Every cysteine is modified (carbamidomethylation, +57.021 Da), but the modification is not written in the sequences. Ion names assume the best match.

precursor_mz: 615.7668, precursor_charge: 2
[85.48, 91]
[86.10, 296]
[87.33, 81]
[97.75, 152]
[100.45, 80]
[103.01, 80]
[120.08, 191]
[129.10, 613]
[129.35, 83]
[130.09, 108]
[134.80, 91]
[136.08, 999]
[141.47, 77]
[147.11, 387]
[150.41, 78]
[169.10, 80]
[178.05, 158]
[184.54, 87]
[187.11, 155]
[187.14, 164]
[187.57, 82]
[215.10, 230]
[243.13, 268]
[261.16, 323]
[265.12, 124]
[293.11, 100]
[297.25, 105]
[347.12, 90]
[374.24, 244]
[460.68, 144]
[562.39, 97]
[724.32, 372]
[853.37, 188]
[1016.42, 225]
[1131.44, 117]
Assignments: 120.08 = F immonium; 129.10 = y(1)-H2O; 130.09 = y(1)-NH3; 136.08 = Y immonium; 147.11 = y(1); 187.11 = a(2); 215.10 = b(2); 265.12 = YE-CO internal; 293.11 = YE internal; 724.32 = y(6); 853.37 = y(7); 1016.42 = y(8); 1131.44 = y(9)
Ranking:
  VDYESNNDFK (0.99)
Chemical formula: C53H75N13O21; Source protein: Cytochrome c-type biogenesis protein CcsB (SAMN05444388_11031, A0A1M5SLW5); Observed mass: 1229.519 Da; Order taken from the database: S5-F9

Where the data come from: Organism of origin: Flavobacterium johnsoniae. The digesting enzyme was trypsin. The peptides were measured on Q Exactive Plus. Fragment m/z values are singly charged equivalents where a charge could be assigned, and as recorded otherwise.